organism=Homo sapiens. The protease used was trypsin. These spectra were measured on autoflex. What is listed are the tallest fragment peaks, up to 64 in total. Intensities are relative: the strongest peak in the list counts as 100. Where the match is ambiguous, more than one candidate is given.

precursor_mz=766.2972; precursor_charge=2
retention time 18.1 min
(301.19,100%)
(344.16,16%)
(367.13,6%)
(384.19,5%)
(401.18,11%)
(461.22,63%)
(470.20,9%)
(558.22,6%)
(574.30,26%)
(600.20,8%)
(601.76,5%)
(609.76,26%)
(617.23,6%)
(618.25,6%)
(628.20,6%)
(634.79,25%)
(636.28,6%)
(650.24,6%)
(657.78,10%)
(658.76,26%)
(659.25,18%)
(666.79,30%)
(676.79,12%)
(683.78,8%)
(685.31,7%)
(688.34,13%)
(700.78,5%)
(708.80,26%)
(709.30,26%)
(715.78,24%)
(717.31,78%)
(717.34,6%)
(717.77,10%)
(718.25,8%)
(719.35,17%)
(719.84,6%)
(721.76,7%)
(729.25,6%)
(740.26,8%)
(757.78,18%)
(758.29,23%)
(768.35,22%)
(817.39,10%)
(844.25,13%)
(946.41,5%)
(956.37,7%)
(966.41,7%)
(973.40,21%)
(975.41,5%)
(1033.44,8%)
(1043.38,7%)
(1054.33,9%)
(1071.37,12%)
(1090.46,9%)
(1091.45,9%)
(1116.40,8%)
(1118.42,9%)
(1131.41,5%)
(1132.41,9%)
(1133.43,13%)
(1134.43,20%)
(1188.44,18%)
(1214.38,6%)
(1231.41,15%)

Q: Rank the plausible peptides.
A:
1. TNQGS[+79.9663]M[+15.9949]ENLC[+57.0215]PGK - 99%

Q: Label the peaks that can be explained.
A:
- 301.19: y3
- 344.16: b3
- 401.18: b4
- 461.22: y4
- 470.20: b5-H3PO4
- 574.30: y5
- 609.76: y11-H3PO4++
- 617.23: b6-H3PO4
- 650.24: y11-NH3++
- 658.76: y11++
- 666.79: y12-H3PO4++
- 683.78: y12-CH4SO++
- 688.34: y6
- 715.78: y12++
- 717.31: prec-H3PO4++
- 757.78: prec-NH3++
- 758.29: prec-NH3++ 13C
- 817.39: y7
- 844.25: b7
- 946.41: y8-H2O
- 973.40: b9-H3PO4
- 1033.44: y9-H3PO4
- 1043.38: a9
- 1054.33: b9-NH3
- 1071.37: b9
- 1090.46: y10-H3PO4
- 1131.41: y9
- 1133.43: b10-H3PO4
- 1188.44: y10
- 1214.38: b10-NH3
- 1231.41: b10

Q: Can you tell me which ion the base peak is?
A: The ion observed at m/z 301.19 is y3. It represents the last 3 residues (PGK), charge 1+.

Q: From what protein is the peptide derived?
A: Inositol hexakisphosphate and diphosphoinositol-pentakisphosphate kinase 1 (PPIP5K1, Q6PFW1), residues 940 to 952.

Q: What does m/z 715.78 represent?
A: You are looking at y12++ at m/z 715.78, which corresponds to the last 12 residues (NQGSMENLCPGK), charge 2+.

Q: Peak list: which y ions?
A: y3, y4, y5, y6, y7, y9, y10, y11 and y12.